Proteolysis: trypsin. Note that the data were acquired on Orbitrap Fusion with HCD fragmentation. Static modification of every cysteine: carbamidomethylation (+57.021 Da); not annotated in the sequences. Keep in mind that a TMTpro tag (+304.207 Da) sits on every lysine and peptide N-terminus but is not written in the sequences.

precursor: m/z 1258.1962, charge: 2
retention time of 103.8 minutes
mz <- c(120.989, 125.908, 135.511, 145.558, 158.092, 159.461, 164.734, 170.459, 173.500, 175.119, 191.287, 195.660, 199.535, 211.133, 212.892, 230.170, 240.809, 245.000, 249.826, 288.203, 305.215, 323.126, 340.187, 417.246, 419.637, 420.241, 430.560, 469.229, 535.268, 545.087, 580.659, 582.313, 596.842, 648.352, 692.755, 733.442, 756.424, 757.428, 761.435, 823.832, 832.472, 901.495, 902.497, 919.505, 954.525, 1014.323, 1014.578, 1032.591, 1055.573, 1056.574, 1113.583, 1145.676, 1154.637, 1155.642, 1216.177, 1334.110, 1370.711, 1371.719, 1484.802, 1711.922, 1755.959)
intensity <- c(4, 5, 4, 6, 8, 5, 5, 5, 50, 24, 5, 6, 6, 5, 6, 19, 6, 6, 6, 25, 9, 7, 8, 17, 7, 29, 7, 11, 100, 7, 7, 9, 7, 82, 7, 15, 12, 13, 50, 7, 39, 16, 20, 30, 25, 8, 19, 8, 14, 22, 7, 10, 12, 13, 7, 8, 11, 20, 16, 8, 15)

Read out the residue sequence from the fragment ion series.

Neutral precursor mass: 2514.378 Da, from m/z 1258.1962 at charge 2+.

Reading the y ions from the C-terminus, with water plus a proton (19.018) as the start:
y1 175.119: +156.101 = R
y2 288.203: +113.084 = L/I
y3 417.246: +129.043 = E
y? 756.424: +339.178 = a gap that this step does not resolve
y? 954.525: +198.101 = perhaps P + T (order unknown)
y? 1055.573: +101.048 = T
y? 1154.637: +99.064 = V
y? 1370.711: +216.074 = perhaps D + T, or E + S (order unknown)
Delta (MH+ - last y): 1144.67 = a gap that this step does not resolve

b ladder as read from the N-terminus, with a proton (1.007) as the base:
b1 420.241: +419.234 = D with the terminal +304.21
b2 535.268: +115.027 = D
b3 648.352: +113.084 = L/I
b4 761.435: +113.083 = L/I
b5 832.472: +71.037 = A
b6 919.505: +87.033 = S
b7 1032.591: +113.086 = L/I
b8 1145.676: +113.085 = L/I

Together the steps give DDLLASLL[216.074 Da]VT[198.101 Da][339.178 Da]ELR, with each open stretch written as its mass. Each L may be isoleucine.

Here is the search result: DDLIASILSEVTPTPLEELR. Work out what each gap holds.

216.074 = SE (calculated 216.075)
198.101 = PT (calculated 198.100)
339.178 = PLE (calculated 339.179)
Calculated mass 2514.375 Da; observed 2514.378 Da.

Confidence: 99%
Interpreted peaks: 158.09 (y1-NH3); 175.12 (y1); 288.20 (y2); 305.22 (intact tag); 340.19 (internal-PLE); 417.25 (y3); 420.24 (b1); 469.23 (internal-PLEE); 535.27 (b2); 582.31 (internal-PLEEL); 648.35 (b3); 733.44 (a4); 756.42 (y6); 761.44 (b4); 832.47 (b5); 901.50 (b6-H2O); 919.51 (b6); 954.53 (y8); 1014.58 (b7-H2O); 1032.59 (b7); 1055.57 (y9); 1145.68 (b8); 1154.64 (y10); 1155.64 (y10 iso1); 1370.71 (y12)